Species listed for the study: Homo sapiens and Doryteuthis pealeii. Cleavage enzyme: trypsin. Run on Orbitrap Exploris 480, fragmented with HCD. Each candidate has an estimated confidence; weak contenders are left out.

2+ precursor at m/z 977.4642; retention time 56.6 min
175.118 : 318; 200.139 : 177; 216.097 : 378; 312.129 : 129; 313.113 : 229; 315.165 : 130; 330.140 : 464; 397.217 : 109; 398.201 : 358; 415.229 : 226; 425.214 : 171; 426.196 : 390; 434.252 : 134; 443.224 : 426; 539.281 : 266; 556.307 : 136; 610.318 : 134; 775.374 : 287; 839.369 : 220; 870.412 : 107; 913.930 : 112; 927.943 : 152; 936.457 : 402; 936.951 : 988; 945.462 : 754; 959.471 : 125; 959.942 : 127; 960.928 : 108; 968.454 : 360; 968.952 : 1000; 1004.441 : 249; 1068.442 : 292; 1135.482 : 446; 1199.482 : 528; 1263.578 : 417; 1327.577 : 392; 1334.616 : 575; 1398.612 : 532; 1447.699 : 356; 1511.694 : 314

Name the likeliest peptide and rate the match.
QSNILAKMNDEM(+15.99)EKMR, very likely

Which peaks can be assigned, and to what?
968.95 → prec-NH3^2+
945.46 → prec-CH4SO^2+
1334.62 → y11-CH4SO
1398.61 → y11
1199.48 → y9
330.14 → b3
1135.48 → y9-CH4SO
443.22 → b4
1263.58 → y10-CH4SO
1327.58 → y10
426.20 → b4-NH3
216.10 → b2
968.45 → prec-H2O^2+
1447.70 → y12-CH4SO
175.12 → y1
1511.69 → y12
1068.44 → y8
775.37 → y6-CH4SO
539.28 → b5-NH3
1004.44 → y8-CH4SO
313.11 → b3-NH3
415.23 → a4
839.37 → y6
200.14 → int. AK
425.21 → b4-H2O
556.31 → b5
610.32 → b6-NH3
434.25 → y3
315.17 → int. SNI
312.13 → b3-H2O

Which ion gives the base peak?
The m/z 968.952 peak is prec-NH3^2+, meaning the whole peptide after loss of ammonia.

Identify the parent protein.
60 kDa neurofilament protein (Q01240, Doryteuthis pealeii), residues 230 to 245 (shared; other genes: 2).